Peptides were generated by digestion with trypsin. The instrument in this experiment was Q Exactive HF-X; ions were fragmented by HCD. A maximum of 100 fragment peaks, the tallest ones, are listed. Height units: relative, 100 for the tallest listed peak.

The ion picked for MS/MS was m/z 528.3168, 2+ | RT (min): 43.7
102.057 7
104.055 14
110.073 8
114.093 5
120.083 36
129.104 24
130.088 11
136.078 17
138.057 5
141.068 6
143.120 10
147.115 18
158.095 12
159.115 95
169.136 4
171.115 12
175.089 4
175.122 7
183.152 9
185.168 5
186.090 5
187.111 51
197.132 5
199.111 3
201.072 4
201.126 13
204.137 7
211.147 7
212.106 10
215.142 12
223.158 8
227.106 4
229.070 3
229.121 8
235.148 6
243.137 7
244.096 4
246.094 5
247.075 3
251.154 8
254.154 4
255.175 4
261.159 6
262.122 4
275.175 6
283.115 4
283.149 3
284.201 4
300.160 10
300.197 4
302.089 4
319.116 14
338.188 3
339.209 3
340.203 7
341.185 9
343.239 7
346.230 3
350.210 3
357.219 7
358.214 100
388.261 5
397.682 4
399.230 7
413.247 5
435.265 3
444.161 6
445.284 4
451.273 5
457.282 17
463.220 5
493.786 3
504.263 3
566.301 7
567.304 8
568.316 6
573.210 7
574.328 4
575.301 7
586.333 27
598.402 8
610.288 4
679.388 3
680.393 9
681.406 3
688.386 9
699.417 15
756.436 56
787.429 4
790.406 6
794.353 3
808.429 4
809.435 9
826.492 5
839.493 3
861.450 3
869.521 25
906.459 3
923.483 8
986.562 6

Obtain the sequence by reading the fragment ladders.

The neutral mass is 1054.619 Da for the 2+ precursor at m/z 528.3168.

y series from the C-terminal end, starting value H2O + H+ (19.018):
y1 147.115: +128.097 = K
y2 261.159: +114.044 = N
y3 358.214: +97.055 = P
y4 457.282: +99.068 = V
y5 586.333: +129.051 = E
y6 699.417: +113.084 = L/I
y7 756.436: +57.019 = G
y8 869.521: +113.085 = L/I
Step from the final y ion to the whole peptide (MH+): 186.11 = possibly S + V (order not shown)

b ladder, starting at 1.007 for a proton, read from the N-terminus:
b2 187.111: +186.104 = possibly S + V (order not shown)
b3 300.197: +113.086 = L/I
b4 357.219: +57.022 = G

Combined: <gap 186.104>LGLEVPNK. These steps give only the mass of each gap. I and L are not distinguished.

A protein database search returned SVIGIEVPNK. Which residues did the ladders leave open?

186.104 = SV (calculated 186.100)
The whole peptide comes to 1054.602 Da, against 1054.619 measured.

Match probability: 0.99
Identified fragments: 358.214 y3, 159.115 a2, 756.436 y7, 187.111 b2, 586.333 y5, 869.521 y8, 129.104 y1-H2O, 147.115 y1, 457.282 y4, 699.417 y6, 201.126 internal-EV-CO, 215.142 internal-IE-CO, 171.115 internal-IG, 130.088 y1-NH3, 212.106 internal-PN, 300.160 internal-GIE, 143.120 internal-IG-CO, 341.185 y3-NH3, 229.121 internal-EV, 357.219 b4, 102.057 imm E, 340.203 y3-H2O, 399.230 internal-GIEV, 243.137 internal-IE, 568.316 y5-H2O, 261.159 y2, 197.132 internal-VP, 413.247 internal-IGIE, 300.197 b3, 169.136 internal-VP-CO, 284.201 internal-IGI, 350.210 y6^2, 435.265 y8^2, 339.209 b4-H2O, 681.406 y6-H2O